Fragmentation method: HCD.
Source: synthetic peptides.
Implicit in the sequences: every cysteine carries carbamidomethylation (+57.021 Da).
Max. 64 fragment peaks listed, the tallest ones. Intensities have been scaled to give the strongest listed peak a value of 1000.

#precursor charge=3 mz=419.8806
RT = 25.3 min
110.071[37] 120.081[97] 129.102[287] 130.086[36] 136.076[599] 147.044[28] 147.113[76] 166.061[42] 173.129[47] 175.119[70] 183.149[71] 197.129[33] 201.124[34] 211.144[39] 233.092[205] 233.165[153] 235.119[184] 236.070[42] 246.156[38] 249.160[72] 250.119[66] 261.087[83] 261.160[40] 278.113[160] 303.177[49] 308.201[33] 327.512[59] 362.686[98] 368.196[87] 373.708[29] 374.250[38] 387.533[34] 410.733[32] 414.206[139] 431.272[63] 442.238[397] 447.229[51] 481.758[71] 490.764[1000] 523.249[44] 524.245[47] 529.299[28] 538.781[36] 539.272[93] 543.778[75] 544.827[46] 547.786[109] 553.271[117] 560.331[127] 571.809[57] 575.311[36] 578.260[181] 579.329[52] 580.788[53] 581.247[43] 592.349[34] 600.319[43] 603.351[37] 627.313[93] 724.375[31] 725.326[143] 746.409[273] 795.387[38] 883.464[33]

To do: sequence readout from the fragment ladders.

The precursor, m/z 419.8806 with charge state 3+, has neutral mass 1256.620 Da.

Reading the y ions from the C-terminus, with water plus a proton (19.018) as the start:
y1 175.119: +156.101 = R
y2 246.156: +71.037 = A
y3 374.250: +128.094 = K
y4 560.331: +186.081 = W
y5 746.409: +186.078 = W
y6 883.464: +137.055 = H
From the last y ion to the whole peptide (MH+): 374.16 = residues left unassigned

Reading, N- to C-terminus: [gap 374.16]HWWKAR (unresolved stretches are given as masses).

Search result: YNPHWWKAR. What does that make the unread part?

YNP accounts for the 374.16 gap (calc. 374.159).
The whole peptide comes to 1256.620 Da, against 1256.620 measured.

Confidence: 0.99
Matched peaks: 110.071: imm H | 136.076: imm Y | 175.119: y1 | 235.119: PH internal | 246.156: y2 | 250.119: a2 | 261.087: b2-NH3 | 278.113: b2 | 327.512: y7^3 | 373.708: y5^2 | 374.250: y3 | 414.206: parent-NH3^3 | 442.238: y6^2 | 490.764: y7^2 | 539.272: y8-NH3^2 | 547.786: y8^2 | 560.331: y4 | 746.409: y5 | 883.464: y6